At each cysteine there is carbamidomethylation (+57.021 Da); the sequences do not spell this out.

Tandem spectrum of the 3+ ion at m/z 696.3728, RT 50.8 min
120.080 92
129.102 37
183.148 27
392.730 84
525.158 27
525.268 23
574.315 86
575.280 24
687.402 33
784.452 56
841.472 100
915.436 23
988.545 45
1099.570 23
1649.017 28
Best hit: IKELDLSDNAFGPIGADALK [0.90]
Modifications: none
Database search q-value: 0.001
Organism: Caenorhabditis elegans
Measured neutral mass: 2086.097 Da
Order not fixed by the main ion series: I1-A10, G15-K20
Fragment annotation: 120.080 [imm(F)] | 129.102 [y_1-18] | 392.730 [y_8^2+] | 574.315 [y_6] | 687.402 [y_7] | 784.452 [y_8] | 841.472 [y_9] | 988.545 [y_10] | 1099.570 [b_10]

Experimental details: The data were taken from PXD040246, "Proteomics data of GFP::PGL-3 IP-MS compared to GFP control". The material is from Caenorhabditis elegans. Peptides were generated by digestion with trypsin. The mass spectrometer used was Orbitrap Exploris 480, with HCD as the fragmentation method.